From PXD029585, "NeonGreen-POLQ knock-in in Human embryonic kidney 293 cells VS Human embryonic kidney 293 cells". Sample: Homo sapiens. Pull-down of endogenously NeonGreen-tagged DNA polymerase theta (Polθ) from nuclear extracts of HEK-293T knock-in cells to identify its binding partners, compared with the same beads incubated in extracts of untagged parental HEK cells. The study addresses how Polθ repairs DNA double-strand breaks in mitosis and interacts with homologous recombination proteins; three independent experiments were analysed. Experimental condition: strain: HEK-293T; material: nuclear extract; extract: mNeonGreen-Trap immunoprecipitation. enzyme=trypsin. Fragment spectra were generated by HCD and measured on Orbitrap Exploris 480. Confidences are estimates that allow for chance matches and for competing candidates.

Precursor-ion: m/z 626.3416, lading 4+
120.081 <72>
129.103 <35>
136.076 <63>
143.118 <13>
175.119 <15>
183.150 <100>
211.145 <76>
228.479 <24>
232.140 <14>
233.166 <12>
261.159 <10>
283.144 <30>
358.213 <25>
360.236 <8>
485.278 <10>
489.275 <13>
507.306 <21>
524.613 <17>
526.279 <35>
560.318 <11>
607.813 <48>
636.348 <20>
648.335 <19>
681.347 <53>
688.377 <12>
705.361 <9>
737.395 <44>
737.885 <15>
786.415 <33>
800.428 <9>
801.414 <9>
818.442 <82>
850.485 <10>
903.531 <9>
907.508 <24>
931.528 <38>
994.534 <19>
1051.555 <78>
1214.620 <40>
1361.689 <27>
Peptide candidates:
1) KQLDYLGIPLFYGSGLTEFKGR: 99%
Chemical formula: C118H180N28O32
Theoretical neutral mass: 2501.3318 Da
Cleavages seen: 16 of 21
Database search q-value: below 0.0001
From protein: Serine/threonine-protein kinase VRK2 (VRK2, Q86Y07)
Protein positions: 93-114
Fragment matches:
120.081 <72> = b2-H2O(2+)
129.103 <35> = ?
136.076 <63> = imm Y
143.118 <13> = ?
175.119 <15> = y1
183.150 <100> = IP-CO internal
211.145 <76> = IP internal
228.479 <24> = ?
232.140 <14> = y2
233.166 <12> = LF-CO internal
261.159 <10> = LF internal
283.144 <30> = ?
358.213 <25> = PLF internal
360.236 <8> = y3
485.278 <10> = ?
489.275 <13> = ?
507.306 <21> = y4
524.613 <17> = y14(3+)
526.279 <35> = y10(2+)
560.318 <11> = ?
607.813 <48> = y11(2+)
636.348 <20> = y5
648.335 <19> = b5
681.347 <53> = y12(2+)
688.377 <12> = ?
705.361 <9> = ?
737.395 <44> = y6
737.885 <15> = y13(2+)
786.415 <33> = y14(2+)
800.428 <9> = b7-H2O
801.414 <9> = b7-NH3
818.442 <82> = b7
850.485 <10> = y7
903.531 <9> = a8
907.508 <24> = y8
931.528 <38> = b8
994.534 <19> = y9
1051.555 <78> = y10
1214.620 <40> = y11
1361.689 <27> = y12